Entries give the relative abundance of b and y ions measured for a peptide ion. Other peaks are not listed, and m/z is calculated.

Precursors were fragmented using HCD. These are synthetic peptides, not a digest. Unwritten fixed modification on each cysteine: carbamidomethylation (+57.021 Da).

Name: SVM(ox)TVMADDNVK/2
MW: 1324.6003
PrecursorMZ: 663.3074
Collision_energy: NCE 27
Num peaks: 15
147.113 6 y1
187.108 12 b2
246.181 2 y2
334.143 14 b3
360.224 2 y3
435.191 12 b4
475.251 8 y4
534.259 9 b5
570.257 43 y10^2+
590.278 13 y5
661.315 37 y6
792.356 100 y7
891.424 25 y8
992.472 36 y9
1139.507 16 y10

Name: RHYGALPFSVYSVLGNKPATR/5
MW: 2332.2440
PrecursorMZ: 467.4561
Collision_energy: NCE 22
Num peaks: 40
222.632 2 y4^2+
229.119 1 b3^2+
265.814 1 b7^3+
286.171 2 y8^3+
293.148 2 b5^2+
294.167 1 b2
319.194 2 y9^3+
343.701 2 y6^2+
343.847 3 b9^3+
348.205 1 y10^3+
349.690 18 b6^2+
372.212 22 y7^2+
398.217 16 b7^2+
402.559 20 y11^3+
428.754 45 y8^2+
431.224 2 b11^3+
435.582 2 y12^3+
444.257 14 y4
460.235 3 b12^3+
464.593 1 y13^3+
471.751 18 b8^2+
478.288 25 y9^2+
493.258 1 b13^3+
515.267 39 b9^2+
521.804 75 y10^2+
545.967 2 y15^3+
564.801 10 b10^2+
572.352 1 y5
585.289 4 b5
603.336 100 y11^2+
646.333 2 b11^2+
652.870 10 y12^2+
686.394 2 y6
689.849 4 b12^2+
696.386 10 y13^2+
698.373 30 b6
743.416 7 y7
856.500 3 y8
942.494 1 b8
1029.526 1 b9

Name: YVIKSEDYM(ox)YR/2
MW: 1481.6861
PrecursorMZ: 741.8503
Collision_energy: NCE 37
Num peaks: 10
175.119 60 y1
263.139 100 b2
338.182 13 y2
554.242 13 y8^2+
648.281 22 y4
763.308 7 y5
892.351 13 y6
979.383 73 y7
1107.478 21 y8
1220.562 15 y9

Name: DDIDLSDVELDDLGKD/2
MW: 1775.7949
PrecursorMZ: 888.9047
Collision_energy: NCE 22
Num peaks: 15
134.045 12 y1
262.140 19 y2
319.161 39 y3
344.145 27 b3
459.172 65 b4
547.272 15 y5
572.256 37 b5
659.288 26 b6
662.299 22 y6
775.383 34 y7
904.426 51 y8
1003.494 25 y9
1118.521 35 y10
1205.553 100 y11
1433.664 54 y13

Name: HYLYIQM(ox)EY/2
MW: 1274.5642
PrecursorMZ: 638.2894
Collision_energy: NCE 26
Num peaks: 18
182.081 41 y1
301.130 26 b2
311.124 13 y2
345.684 9 b5^2+
409.713 30 b6^2+
414.214 20 b3
458.159 42 y3
483.231 69 b7^2+
547.752 6 b8^2+
577.277 59 b4
586.218 14 y4
690.361 79 b5
699.302 4 y5
818.420 100 b6
862.365 2 y6
965.455 47 b7
975.449 1 y7
1094.498 41 b8

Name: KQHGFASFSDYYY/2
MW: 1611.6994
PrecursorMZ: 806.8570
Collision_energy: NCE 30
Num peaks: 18
182.081 30 y1
257.161 6 b2
345.145 58 y2
394.220 13 b3
451.241 4 b4
452.227 11 b8^2+
495.743 9 b9^2+
508.208 5 y3
553.257 100 b10^2+
598.310 9 b5
634.788 60 b11^2+
669.347 13 b6
716.320 37 b12^2+
756.379 10 b7
903.447 10 b8
990.479 7 b9
1105.506 44 b10
1268.569 43 b11

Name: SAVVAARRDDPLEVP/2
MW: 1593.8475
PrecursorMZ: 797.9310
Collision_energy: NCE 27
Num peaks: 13
116.071 4 y1
215.139 3 y2
463.762 5 b9^2+
521.275 100 b10^2+
554.318 37 y5
626.344 4 b12^2+
655.389 2 b7
669.345 4 y6
690.865 45 b13^2+
740.399 47 b14^2+
811.490 4 b8
926.517 9 b9
1041.544 53 b10

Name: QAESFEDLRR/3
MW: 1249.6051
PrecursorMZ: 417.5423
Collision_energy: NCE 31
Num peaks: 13
166.114 1 y2^2+
175.119 34 y1
200.103 2 b2
222.656 100 y3^2+
280.169 16 y4^2+
344.690 16 y5^2+
418.225 36 y6^2+
444.304 4 y3
461.741 70 y7^2+
526.262 37 y8^2+
559.331 2 y4
561.781 16 y9^2+
688.374 2 y5

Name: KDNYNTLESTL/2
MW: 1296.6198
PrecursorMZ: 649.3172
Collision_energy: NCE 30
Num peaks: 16
132.102 57 y1
233.150 100 y2
244.129 5 b2
320.182 20 y3
358.172 7 b3
368.667 35 b6^2+
425.209 19 b7^2+
449.224 11 y4
489.730 9 b8^2+
521.235 18 b4
635.278 23 b5
736.326 91 b6
849.410 93 b7
978.453 93 b8
1065.485 34 b9
1166.532 18 b10

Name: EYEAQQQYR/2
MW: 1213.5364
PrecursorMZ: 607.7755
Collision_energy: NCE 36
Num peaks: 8
175.119 48 y1
293.113 22 b2
338.182 26 y2
466.241 30 y3
594.299 65 y4
722.358 47 y5
793.395 100 y6
922.438 69 y7

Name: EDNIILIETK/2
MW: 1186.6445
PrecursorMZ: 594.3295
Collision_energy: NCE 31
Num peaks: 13
147.113 6 y1
245.077 12 b2
248.160 30 y2
359.120 32 b3
377.203 24 y3
472.204 10 b4
490.287 31 y4
585.288 3 b5
603.371 73 y5
716.455 100 y6
829.539 12 y7
943.582 11 y8
1058.609 3 y9